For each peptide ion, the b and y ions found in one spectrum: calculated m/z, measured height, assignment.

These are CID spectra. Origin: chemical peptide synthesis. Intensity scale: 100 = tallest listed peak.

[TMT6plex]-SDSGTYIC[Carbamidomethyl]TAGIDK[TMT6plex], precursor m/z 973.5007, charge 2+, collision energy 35
(1629.799,8) "y13+"|(1570.726,100) "b13+"|(1514.772,54) "y12+"|(1455.699,24) "b12+"|(1427.740,16) "y11+"|(1370.719,7) "y10+"|(1342.615,15) "b11+"|(1285.593,22) "b10+"|(1269.671,25) "y9+"|(1214.556,13) "b9+"
(1113.508,19) "b8+"|(1106.608,32) "y8+"|(993.524,47) "y7+"|(953.478,48) "b7+"|(840.394,44) "b6+"|(833.493,22) "y6+"|(815.403,4) "y13++"|(757.890,2) "y12++"|(732.445,22) "y5+"|(714.374,4) "y11++"
(685.863,1) "y10++"|(677.330,18) "b5+"|(661.408,40) "y4+"|(635.339,1) "y9++"|(604.387,10) "y3+"|(576.283,10) "b4+"|(519.261,8) "b3+"|(491.303,25) "y2+"|(432.229,51) "b2+"|(376.276,86) "y1+"
(317.202,4) "b1+"

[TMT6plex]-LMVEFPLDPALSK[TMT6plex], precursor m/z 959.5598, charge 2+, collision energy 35
(1575.865,5) "y12+"|(1542.844,1) "b12+"|(1455.812,2) "b11+"|(1444.825,4) "y11+"|(1345.756,9) "y10+"|(1342.728,2) "b10+"|(1216.714,14) "y9+"|(1174.638,71) "b8+"|(1069.646,34) "y8+"|(1059.611,4) "b7+"
(972.593,1) "y7+"|(946.527,1) "b6+"|(859.509,4) "y6+"|(849.474,35) "b5+"|(744.482,100) "y5+"|(702.406,31) "b4+"|(576.392,4) "y3+"|(573.363,11) "b3+"|(474.295,10) "b2+"|(463.308,6) "y2+"
(376.276,3) "y1+"|(343.254,5) "b1+"

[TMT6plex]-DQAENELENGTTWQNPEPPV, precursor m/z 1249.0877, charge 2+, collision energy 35
(1959.888,100) "b15+"|(1953.882,3) "y17+"|(1845.845,90) "b14+"|(1824.840,7) "y16+"|(1717.787,65) "b13+"|(1710.797,5) "y15+"|(1581.754,9) "y14+"|(1531.707,62) "b12+"|(1468.670,30) "y13+"|(1430.660,55) "b11+"
(1339.628,48) "y12+"|(1329.612,12) "b10+"|(1272.591,51) "b9+"|(1225.585,36) "y11+"|(1168.563,11) "y10+"|(1158.548,91) "b8+"|(1067.516,54) "y9+"|(1029.505,60) "b7+"|(966.468,58) "y8+"|(916.421,33) "b6+"
(787.378,15) "b5+"|(780.389,29) "y7+"|(673.335,15) "b4+"|(652.330,67) "y6+"|(544.293,5) "b3+"|(538.287,60) "y5+"|(473.256,3) "b2+"|(441.234,1) "y4+"

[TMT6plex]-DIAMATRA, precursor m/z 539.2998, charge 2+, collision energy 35
(832.444,24) "b6+"|(733.403,65) "y7+"|(731.396,71) "b5+"|(660.359,65) "b4+"|(620.318,35) "y6+"|(549.281,12) "y5+"|(529.318,53) "b3+"|(494.776,100) "b7++"|(458.281,24) "b2+"|(418.241,12) "y4+"
(345.197,65) "b1+"

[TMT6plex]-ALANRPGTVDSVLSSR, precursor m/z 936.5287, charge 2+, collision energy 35
(1697.938,7) "b15+"|(1523.874,3) "b13+"|(1410.790,1) "b12+"|(1387.729,1) "y13+"|(1311.722,2) "b11+"|(1224.690,99) "b10+"|(1117.585,26) "y11+"|(1109.663,3) "b9+"|(1020.532,1) "y10+"|(1010.594,2) "b8+"
(909.547,10) "b7+"|(862.463,2) "y8+"|(852.525,3) "b6+"|(849.473,9) "b15++"|(805.957,7) "b14++"|(786.429,2) "y15++"|(763.394,6) "y7+"|(762.441,5) "b13++"|(755.473,13) "b5+"|(729.887,3) "y14++"
(705.899,5) "b12++"|(656.365,4) "b11++"|(648.367,100) "y6+"|(637.347,2) "y12++"|(612.849,13) "b10++"|(599.371,3) "b4+"|(561.336,2) "y5+"|(555.335,1) "b9++"|(485.328,3) "b3+"|(482.259,1) "y9++"
(462.267,2) "y4+"|(414.291,3) "b2+"|(349.183,1) "y3+"|(301.207,3) "b1+"

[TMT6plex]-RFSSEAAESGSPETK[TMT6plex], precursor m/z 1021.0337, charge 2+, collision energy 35
(1665.792,11) "b14+"|(1655.796,15) "y14+"|(1564.744,43) "b13+"|(1508.728,8) "y13+"|(1435.702,7) "b12+"|(1421.696,5) "y12+"|(1338.649,30) "b11+"|(1334.664,8) "y11+"|(1251.617,11) "b10+"|(1205.621,51) "y10+"
(1194.595,13) "b9+"|(1134.584,18) "y9+"|(1107.563,79) "b8+"|(1063.547,18) "y8+"|(978.521,36) "b7+"|(934.504,100) "y7+"|(907.484,20) "b6+"|(847.472,25) "y6+"|(836.446,49) "b5+"|(833.400,7) "b14++"
(828.402,3) "y14++"|(790.451,16) "y5+"|(782.876,15) "b13++"|(711.352,3) "y12++"|(707.404,11) "b4+"|(703.419,95) "y4+"|(669.828,5) "b11++"|(620.372,3) "b3+"|(606.366,5) "y3+"|(603.314,2) "y10++"
(597.801,2) "b9++"|(554.285,3) "b8++"|(533.340,8) "b2+"|(477.323,51) "y2+"|(386.271,11) "b1+"|(376.276,16) "y1+"

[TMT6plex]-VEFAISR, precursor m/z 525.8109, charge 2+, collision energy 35
(876.503,45) "b6+"|(789.471,85) "b5+"|(722.383,48) "y6+"|(676.387,100) "b4+"|(605.350,28) "b3+"|(593.341,61) "y5+"|(458.281,53) "b2+"|(446.272,7) "y4+"|(375.235,4) "y3+"|(329.239,24) "b1+"
(262.151,5) "y2+"|(175.119,22) "y1+"

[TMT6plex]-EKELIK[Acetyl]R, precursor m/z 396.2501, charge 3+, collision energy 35
(729.434,2) "b4+"|(700.435,4) "y5+"|(616.350,19) "b3+"|(571.393,19) "y4+"|(506.816,23) "b6++"|(487.308,17) "b2+"|(458.309,100) "y3+"|(421.763,14) "b5++"|(414.769,6) "y6++"|(365.221,52) "b4++"
(359.213,3) "b1+"|(350.721,14) "y5++"|(345.224,83) "y2+"|(308.679,14) "b3++"|(286.200,35) "y4++"|(244.158,7) "b2++"|(229.658,13) "y3++"|(175.119,25) "y1+"|(173.116,2) "y2++"

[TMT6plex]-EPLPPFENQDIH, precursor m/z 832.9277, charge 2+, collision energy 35
(1509.779,100) "b11+"|(1396.695,70) "b10+"|(1306.643,50) "y11+"|(1281.668,13) "b9+"|(1153.609,13) "b8+"|(1096.506,96) "y9+"|(1039.566,41) "b7+"|(999.453,11) "y8+"|(910.524,24) "b6+"|(902.400,4) "y7+"
(763.455,4) "b5+"|(755.332,13) "y6+"|(666.402,13) "b4+"|(653.825,2) "y11++"|(626.289,22) "y5+"|(605.299,4) "y10++"|(456.266,2) "b2+"|(269.161,13) "y2+"

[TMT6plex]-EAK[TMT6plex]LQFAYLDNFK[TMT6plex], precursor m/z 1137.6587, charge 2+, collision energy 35
(1916.105,6) "y12+"|(1899.042,8) "b12+"|(1845.068,6) "y11+"|(1751.973,8) "b11+"|(1637.930,100) "b10+"|(1522.903,20) "b9+"|(1487.810,24) "y10+"|(1409.819,20) "b8+"|(1374.725,18) "y9+"|(1246.667,49) "y8+"
(1175.719,18) "b6+"|(1099.599,23) "y7+"|(1028.561,55) "y6+"|(958.556,63) "y12++"|(950.024,14) "b12++"|(923.037,6) "y11++"|(900.592,26) "b4+"|(876.490,8) "b11++"|(865.498,22) "y5+"|(819.469,16) "b10++"
(787.508,22) "b3+"|(761.955,3) "b9++"|(752.414,18) "y4+"|(744.408,1) "y10++"|(705.413,2) "b8++"|(637.387,92) "y3+"|(623.882,4) "b7++"|(588.363,4) "b6++"|(523.344,10) "y2+"|(430.250,2) "b2+"
(376.276,11) "y1+"|(359.213,6) "b1+"

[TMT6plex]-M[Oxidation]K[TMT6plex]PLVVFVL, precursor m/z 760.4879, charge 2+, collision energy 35
(1289.806,1) "b7+"|(1143.770,2) "y8+"|(1142.737,3) "b6+"|(1043.669,3) "b5+"|(944.600,1) "b4+"|(734.464,2) "b2+"|(694.941,100) "b8++"|(645.406,97) "b7++"|(572.389,10) "y8++"|(571.872,31) "b6++"
(522.338,18) "b5++"|(472.804,3) "b4++"